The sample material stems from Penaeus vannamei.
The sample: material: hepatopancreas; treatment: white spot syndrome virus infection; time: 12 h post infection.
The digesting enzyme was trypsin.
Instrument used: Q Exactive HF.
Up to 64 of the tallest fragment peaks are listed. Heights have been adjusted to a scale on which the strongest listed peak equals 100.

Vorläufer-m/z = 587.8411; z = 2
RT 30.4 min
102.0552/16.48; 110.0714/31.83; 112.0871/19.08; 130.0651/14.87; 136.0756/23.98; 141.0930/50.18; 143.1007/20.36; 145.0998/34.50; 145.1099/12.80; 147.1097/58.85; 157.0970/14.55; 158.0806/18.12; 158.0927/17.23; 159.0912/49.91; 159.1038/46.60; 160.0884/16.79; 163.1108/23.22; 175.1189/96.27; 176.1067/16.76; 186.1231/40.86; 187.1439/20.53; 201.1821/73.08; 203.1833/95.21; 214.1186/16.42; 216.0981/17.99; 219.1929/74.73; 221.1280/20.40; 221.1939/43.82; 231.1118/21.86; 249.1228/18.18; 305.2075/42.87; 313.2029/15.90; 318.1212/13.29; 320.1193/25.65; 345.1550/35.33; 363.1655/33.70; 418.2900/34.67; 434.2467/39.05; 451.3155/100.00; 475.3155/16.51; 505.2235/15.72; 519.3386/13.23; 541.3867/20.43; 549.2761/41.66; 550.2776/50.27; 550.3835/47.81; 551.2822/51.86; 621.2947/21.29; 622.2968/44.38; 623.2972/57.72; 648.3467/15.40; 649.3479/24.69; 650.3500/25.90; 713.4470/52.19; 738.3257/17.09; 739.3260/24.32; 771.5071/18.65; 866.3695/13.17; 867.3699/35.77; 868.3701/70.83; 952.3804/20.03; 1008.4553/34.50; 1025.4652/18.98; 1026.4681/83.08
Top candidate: FTNVYVK(+304.21), 98%
Mods: an iTRAQ 8-plex tag on K7 | Precursor error: -2.1 ppm | Intensity explained: 16% | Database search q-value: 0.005 | Residues whose order the peaks leave open: F1-T2
Peak assignments:
102.0552/16.48 "none"; 110.0714/31.83 "none"; 112.0871/19.08 "none"; 130.0651/14.87 "none"; 136.0756/23.98 "immonium Y"; 141.0930/50.18 "none"; 143.1007/20.36 "none"; 145.0998/34.50 "none"; 145.1099/12.80 "none"; 147.1097/58.85 "none"; 157.0970/14.55 "none"; 158.0806/18.12 "none"; 158.0927/17.23 "none"; 159.0912/49.91 "none"; 159.1038/46.60 "none"; 160.0884/16.79 "none"; 163.1108/23.22 "none"; 175.1189/96.27 "none"; 176.1067/16.76 "none"; 186.1231/40.86 "none"; 187.1439/20.53 "none"; 201.1821/73.08 "none"; 203.1833/95.21 "none"; 214.1186/16.42 "none"; 216.0981/17.99 "none"; 219.1929/74.73 "none"; 221.1280/20.40 "a2"; 221.1939/43.82 "none"; 231.1118/21.86 "b2-H2O"; 249.1228/18.18 "b2"; 305.2075/42.87 "none"; 313.2029/15.90 "none"; 318.1212/13.29 "none"; 320.1193/25.65 "none"; 345.1550/35.33 "b3-H2O"; 363.1655/33.70 "b3"; 418.2900/34.67 "none"; 434.2467/39.05 "none"; 451.3155/100.00 "y1"; 475.3155/16.51 "none"; 505.2235/15.72 "none"; 519.3386/13.23 "none"; 541.3867/20.43 "none"; 549.2761/41.66 "none"; 550.2776/50.27 "none"; 550.3835/47.81 "y2"; 551.2822/51.86 "none"; 621.2947/21.29 "none"; 622.2968/44.38 "none"; 623.2972/57.72 "none"; 648.3467/15.40 "none"; 649.3479/24.69 "none"; 650.3500/25.90 "none"; 713.4470/52.19 "y3"; 738.3257/17.09 "none"; 739.3260/24.32 "none"; 771.5071/18.65 "none"; 866.3695/13.17 "none"; 867.3699/35.77 "none"; 868.3701/70.83 "none"; 952.3804/20.03 "none"; 1008.4553/34.50 "none"; 1025.4652/18.98 "none"; 1026.4681/83.08 "none"